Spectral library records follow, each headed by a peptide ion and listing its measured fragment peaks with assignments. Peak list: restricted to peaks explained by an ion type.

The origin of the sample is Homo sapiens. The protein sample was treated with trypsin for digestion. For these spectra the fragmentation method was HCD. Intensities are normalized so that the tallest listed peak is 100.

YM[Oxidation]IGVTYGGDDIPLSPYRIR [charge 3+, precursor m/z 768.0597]
136.0754: 76% "immonium Y"
143.1177: 13% "int(IG-CO)"
171.1125: 10% "int(IG)"
173.1282: 12% "int(VT-CO)"
175.1187: 14% "y1"
201.1230: 14% "int(VT)"
233.1309: 10% "int(M[Oxidation]I-CO)"
247.1073: 19% "b2-CH4SO"
261.1259: 6% "int(M[Oxidation]I)"
278.1139: 6% "int(YGG)"
311.1053: 100% "b2"
318.1480: 5% "int(M[Oxidation]IG)"
360.1914: 6% "b3-CH4SO"
417.2147: 5% "b4-CH4SO"
424.1890: 14% "b3"
481.2092: 9% "b4"
501.2987: 10% "y8^2"
516.2839: 5% "b5-CH4SO"
552.2838: 5% "a5"
557.8394: 43% "y9^2"
580.2778: 5% "b5"
615.3572: 17% "y10^2"
729.8878: 19% "y13^2"
746.7247: 9% "precursor-CH4SO^3"
811.4184: 19% "y14^2"
861.9425: 47% "y15^2"
911.4794: 14% "y16^2"
939.9877: 63% "y17^2"
984.5530: 6% "y8-NH3"
996.5303: 68% "y18^2"
1114.6783: 5% "y9"
Certainty: 99%

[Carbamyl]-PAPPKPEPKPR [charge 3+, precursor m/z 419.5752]
141.0660: 59% "b1"
141.1024: 21% "int(AP-CO)"
167.1179: 2% "int(PP-CO)"
169.0973: 11% "int(AP)"
175.1190: 9% "y1"
184.1080: 6% "a2"
195.1129: 3% "int(PP)"
199.1075: 4% "int(PE-CO)"
212.1031: 15% "b2"
226.1550: 40% "int(PK)"
227.1026: 6% "int(PE)"
249.1633: 17% "y4^2"
255.1450: 3% "y2-NH3"
272.1717: 15% "y2"
323.2076: 21% "int(PPK)"
349.2099: 19% "y9^3"
362.2110: 19% "y6^2"
400.2658: 4% "y3"
417.7461: 2% "y7-NH3^2"
426.2586: 13% "y7^2"
452.2507: 4% "int(PKPE)"
474.7844: 20% "y8^2"
480.2924: 2% "y4-NH3"
497.3193: 47% "y4"
514.3056: 2% "y9-H2O^2"
514.8010: 2% "y9-NH3^2"
523.3111: 85% "y9^2"
549.3029: 11% "int(PPKPE)"
558.8300: 6% "y10^2"
626.3640: 5% "y5"
705.4041: 2% "y6-H2O"
706.3875: 4% "y6-NH3"
723.4147: 100% "y6"
851.5100: 12% "y7"
948.5623: 35% "y8"
Certainty: 99%

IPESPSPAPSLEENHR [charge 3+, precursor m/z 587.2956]
157.0984: 7% "int(SP-CO)"
175.1194: 7% "y1"
183.1504: 5% "a2"
185.0936: 22% "int(SP)"
199.1077: 6% "int(PE-CO)"
211.1452: 5% "b2"
227.1037: 25% "int(PE)"
314.1356: 21% "int(PES)"
340.1869: 5% "b3"
353.1821: 6% "int(PSPA)"
426.2227: 6% "y3"
427.2223: 8% "b4"
482.2369: 19% "y8-H2O^2"
491.2445: 100% "y8^2"
498.2190: 9% "int(PESPS)"
549.6002: 26% "y15^3"
555.2659: 20% "y4"
575.2903: 33% "y10^2"
593.2975: 7% "b6-H2O"
611.3107: 36% "b6"
666.3080: 23% "y5-H2O"
667.3299: 29% "y12^2"
684.3140: 37% "y5"
710.8478: 27% "y13^2"
775.3679: 7% "y14^2"
779.3984: 34% "b8"
797.4050: 8% "y6"
884.4251: 33% "y7"
945.4705: 6% "b10-H2O"
981.4818: 80% "y8"
Certainty: 99%

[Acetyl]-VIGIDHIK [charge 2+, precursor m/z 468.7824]
110.0726: 10% "immonium H"
114.0924: 20% "a1"
129.1031: 7% "y1-H2O"
130.0873: 3% "y1-NH3"
142.0874: 7% "b1"
143.1187: 3% "int(IG-CO)"
147.1138: 3% "y1"
171.1132: 7% "int(IG)"
223.1569: 2% "int(HI-CO)"
225.0987: 3% "int(DH-CO)"
251.1508: 3% "int(HI)"
253.0949: 4% "int(DH)"
255.1719: 6% "b2"
260.1992: 2% "y2"
312.1931: 6% "b3"
341.7009: 3% "y6^2"
366.1793: 9% "int(IDH)"
397.2585: 8% "y3"
398.2408: 12% "y7^2"
423.2010: 21% "int(GIDH)"
512.2869: 13% "y4"
625.3682: 13% "y5"
664.3840: 6% "y6-H2O"
682.3924: 100% "y6"
777.4625: 2% "y7-H2O"
795.4763: 25% "y7"
Certainty: 99%

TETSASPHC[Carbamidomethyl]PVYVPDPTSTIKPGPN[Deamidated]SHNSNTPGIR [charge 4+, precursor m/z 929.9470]
136.0755: 31% "immonium Y"
185.0916: 14% "int(SP)"
203.1024: 37% "a2"
213.0869: 31% "b2-H2O"
231.0971: 51% "b2"
332.1451: 13% "b3"
387.1870: 12% "int(PTST)"
395.1491: 12% "int(PHC[Carbamidomethyl])"
442.2768: 14% "y4"
472.2027: 9% "b5-H2O"
500.2709: 11% "int(PTSTI)"
541.7726: 10% "y10^2"
575.2551: 14% "b11-H2O^2"
584.2578: 14% "b11^2"
628.3679: 13% "int(PTSTIK)"
656.7853: 10% "b12-H2O^2"
665.7940: 11% "b12^2"
692.6868: 38% "y20^3"
724.8468: 50% "y14^2"
744.4019: 29% "y7"
763.3821: 12% "y22^3"
788.8903: 28% "y15^2"
811.3602: 10% "b8"
895.9648: 14% "y17^2"
939.4771: 31% "y18^2"
971.3869: 28% "b9"
990.0136: 11% "y19^2"
995.5065: 10% "y9"
1030.0265: 13% "y20-NH3^2"
1038.5260: 87% "y20^2"
1082.5353: 26% "y10"
1096.0427: 23% "y21^2"
1139.5216: 9% "a11"
1144.5669: 69% "y22^2"
1167.5055: 41% "b11"
1330.5698: 49% "b12"
1351.6483: 9% "y13"
1429.6431: 48% "b13"
1431.6748: 17% "y14-NH3"
1448.6879: 100% "y14"
Certainty: 95%